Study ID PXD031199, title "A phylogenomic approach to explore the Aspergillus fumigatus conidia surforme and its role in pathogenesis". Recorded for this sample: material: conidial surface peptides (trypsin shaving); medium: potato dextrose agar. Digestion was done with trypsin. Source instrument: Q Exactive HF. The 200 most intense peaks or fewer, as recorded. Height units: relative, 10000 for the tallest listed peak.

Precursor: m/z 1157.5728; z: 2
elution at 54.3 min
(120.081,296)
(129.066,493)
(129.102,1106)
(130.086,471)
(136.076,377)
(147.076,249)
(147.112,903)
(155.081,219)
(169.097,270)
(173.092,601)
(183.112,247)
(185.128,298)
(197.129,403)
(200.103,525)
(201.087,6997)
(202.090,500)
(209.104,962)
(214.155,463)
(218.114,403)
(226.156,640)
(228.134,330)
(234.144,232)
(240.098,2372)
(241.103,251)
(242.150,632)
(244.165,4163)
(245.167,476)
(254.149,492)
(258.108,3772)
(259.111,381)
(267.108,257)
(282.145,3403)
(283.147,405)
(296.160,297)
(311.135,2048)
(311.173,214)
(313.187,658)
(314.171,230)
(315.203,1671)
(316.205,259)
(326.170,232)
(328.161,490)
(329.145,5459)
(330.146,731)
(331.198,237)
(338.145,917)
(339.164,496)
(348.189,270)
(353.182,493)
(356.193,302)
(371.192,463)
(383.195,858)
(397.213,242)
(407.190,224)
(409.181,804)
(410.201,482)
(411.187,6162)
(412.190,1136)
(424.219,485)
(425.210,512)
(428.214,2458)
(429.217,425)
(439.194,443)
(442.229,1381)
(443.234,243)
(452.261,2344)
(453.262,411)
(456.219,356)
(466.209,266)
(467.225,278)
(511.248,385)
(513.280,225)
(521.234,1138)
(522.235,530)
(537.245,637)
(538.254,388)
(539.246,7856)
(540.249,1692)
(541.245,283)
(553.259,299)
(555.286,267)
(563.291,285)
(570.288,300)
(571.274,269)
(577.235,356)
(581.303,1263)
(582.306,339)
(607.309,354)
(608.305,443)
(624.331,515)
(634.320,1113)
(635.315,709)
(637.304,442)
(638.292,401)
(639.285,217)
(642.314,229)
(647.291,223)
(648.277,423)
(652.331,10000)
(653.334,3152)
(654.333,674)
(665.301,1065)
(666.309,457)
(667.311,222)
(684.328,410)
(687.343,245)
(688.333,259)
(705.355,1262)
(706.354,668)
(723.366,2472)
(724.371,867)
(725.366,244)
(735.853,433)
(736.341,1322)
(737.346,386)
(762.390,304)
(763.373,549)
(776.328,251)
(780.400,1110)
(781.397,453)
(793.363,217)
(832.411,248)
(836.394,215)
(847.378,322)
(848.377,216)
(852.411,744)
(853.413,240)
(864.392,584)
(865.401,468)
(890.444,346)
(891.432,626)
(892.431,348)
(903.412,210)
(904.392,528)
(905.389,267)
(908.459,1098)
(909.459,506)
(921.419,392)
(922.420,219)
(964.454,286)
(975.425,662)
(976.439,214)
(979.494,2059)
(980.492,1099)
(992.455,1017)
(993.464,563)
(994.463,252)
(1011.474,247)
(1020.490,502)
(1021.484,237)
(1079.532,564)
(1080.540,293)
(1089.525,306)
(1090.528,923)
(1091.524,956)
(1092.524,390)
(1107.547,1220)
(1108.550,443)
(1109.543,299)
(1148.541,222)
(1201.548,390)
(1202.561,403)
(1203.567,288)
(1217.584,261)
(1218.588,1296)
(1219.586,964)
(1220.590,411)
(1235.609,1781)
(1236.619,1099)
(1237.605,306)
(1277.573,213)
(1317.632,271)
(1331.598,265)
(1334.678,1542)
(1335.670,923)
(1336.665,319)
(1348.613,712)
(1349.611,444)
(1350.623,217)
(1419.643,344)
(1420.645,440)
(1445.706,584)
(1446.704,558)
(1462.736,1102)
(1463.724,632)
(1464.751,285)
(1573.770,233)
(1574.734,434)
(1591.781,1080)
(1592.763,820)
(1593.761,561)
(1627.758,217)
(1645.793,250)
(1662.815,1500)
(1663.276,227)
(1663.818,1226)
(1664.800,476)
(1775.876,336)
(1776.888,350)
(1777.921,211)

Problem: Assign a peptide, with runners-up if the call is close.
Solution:
#1 (-17.03)-QVAEQLAEQVQQAQQAEHAPK: 99%

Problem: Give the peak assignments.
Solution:
- y1 +K, 147.112
- y2 +P, 244.165
- y3 +A, 315.203
- y4 +H, 452.261
- y5 +E, 581.303
- y7 +QA, 780.400
- y8 +Q, 908.459
- y9 +A, 979.494
- y10 +Q, 1107.547
- y11 +Q, 1235.609
- y12 +V, 1334.678
- y13 +Q, 1462.736
- y14 +E, 1591.781
- b3 +(-17.03)-QVA, 282.145
- b4 +E, 411.187
- b5 +Q, 539.246
- b6 +L, 652.331
- b7 +A, 723.366
- b8 +E, 852.411
- b10 +QV, 1079.532
- b15, 1662.815
- y1-H2O, 129.102
- y1-NH3, 130.086
- y2-H2O, 226.156
- y5-H2O, 563.291
- y7-H2O, 762.390
- y7-NH3, 763.373
- y8-H2O, 890.444
- y8-NH3, 891.432
- y10-NH3, 1090.528
- y11-NH3, 1218.588
- y13-NH3, 1445.706
- y14-H2O, 1573.770
- b5-H2O, 521.234
- b6-H2O, 634.320
- b7-H2O, 705.355
- b12-H2O, 1317.632
- b15-NH3, 1645.793
- a2, 183.112
- a3, 254.149
- a4, 383.195
- a5, 511.248
- a6, 624.331
- internal AP, 169.097
- internal AE-CO, 173.092
- internal LA, 185.128
- internal QA, 200.103
- internal AE, 201.087
- internal HA, 209.104
- internal QL-CO, 214.155
- internal QV, 228.134
- internal EQ-H2O, 240.098
- internal QL, 242.150
- internal EQ, 258.108
- internal EH, 267.108
- internal LAE-H2O, 296.160
- internal AEQ-H2O, 311.135
- internal QLA, 313.187
- internal LAE, 314.171
- internal QQA, 328.161
- internal AEQ, 329.145
- internal AEH, 338.145
- internal EQL-H2O, 353.182
- internal QVQ, 356.193
- internal EQL, 371.192
- internal AEHA, 409.181
- internal VAEQ, 428.214
- internal AEQL, 442.229
- internal QQAQ, 456.219
- internal AE isotope, 202.090
- internal EQ-H2O isotope, 241.103
- y2 isotope, 245.167
- internal EQ isotope, 259.111
- b3 isotope, 283.147
- y3 isotope, 316.205
- internal AEQ isotope, 330.146
- b4 isotope, 412.190
- internal VAEQ isotope, 429.217
- internal AEQL isotope, 443.234
- y4 isotope, 453.262
- b5-H2O isotope, 522.235
- b5 isotope, 540.249
- y5 isotope, 582.306
- b6 isotope, 653.334
- b6 2nd isotope, 654.333
- b7-H2O isotope, 706.354
- b7 isotope, 724.371
- y7 isotope, 781.397
- b8 isotope, 853.413
- y8-NH3 isotope, 892.431
- y8 isotope, 909.459
- y9 isotope, 980.492
- b10 isotope, 1080.540
- y10-NH3 isotope, 1091.524
- y10-NH3 2nd isotope, 1092.524
- y10 isotope, 1108.550
- y11-NH3 isotope, 1219.586
- y11-NH3 2nd isotope, 1220.590
- y11 isotope, 1236.619
- y12 isotope, 1335.670
- y12 2nd isotope, 1336.665
- y13-NH3 isotope, 1446.704
- b15 isotope, 1663.818

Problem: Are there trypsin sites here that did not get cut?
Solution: Count: 0.

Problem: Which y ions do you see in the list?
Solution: y1, y2, y3, y4, y5, y7, y8, y9, y10, y11, y12, y13 and y14.